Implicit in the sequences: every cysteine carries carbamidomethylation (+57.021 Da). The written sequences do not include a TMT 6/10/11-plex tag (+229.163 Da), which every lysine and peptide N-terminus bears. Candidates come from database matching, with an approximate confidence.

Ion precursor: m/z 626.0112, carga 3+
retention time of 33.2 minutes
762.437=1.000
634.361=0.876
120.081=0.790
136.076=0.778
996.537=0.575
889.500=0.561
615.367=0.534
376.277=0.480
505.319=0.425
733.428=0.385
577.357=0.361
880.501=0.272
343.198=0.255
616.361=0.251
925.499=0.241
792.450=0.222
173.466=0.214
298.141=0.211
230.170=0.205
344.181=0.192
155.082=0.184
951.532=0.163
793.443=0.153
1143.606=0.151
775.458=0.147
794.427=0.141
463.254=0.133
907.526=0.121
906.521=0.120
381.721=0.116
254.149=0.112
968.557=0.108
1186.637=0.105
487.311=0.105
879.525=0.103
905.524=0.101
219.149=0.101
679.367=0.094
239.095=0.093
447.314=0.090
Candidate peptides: {"GVTQFYAFVEEK": 0.99}
Modified residues: only the fixed ones | Precursor error: -3.5 ppm | Bonds covered: 9 of 11 | Protein: RNA helicase (CHLRE_04g223850v5, A8IT25) | Location: 242-253 | Protein's organism: Chlamydomonas reinhardtii | Neutral mass: 1875.012 Da | Residues the ladder does not order: G1-T3
Interpreted peaks:
m/z 762.437: b5
m/z 634.361: y3
m/z 120.081: imm F
m/z 136.076: imm Y
m/z 996.537: b7
m/z 615.367: b4
m/z 376.277: y1
m/z 505.319: y2
m/z 733.428: y4
m/z 880.501: y5
m/z 925.499: b6
m/z 230.170: tag ion
m/z 951.532: y6
m/z 1143.606: b8
m/z 487.311: b3

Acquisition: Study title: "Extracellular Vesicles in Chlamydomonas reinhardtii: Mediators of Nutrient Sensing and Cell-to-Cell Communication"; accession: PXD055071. organism=Chlamydomonas reinhardtii. Protease: trypsin. Instrument: Orbitrap Fusion, HCD.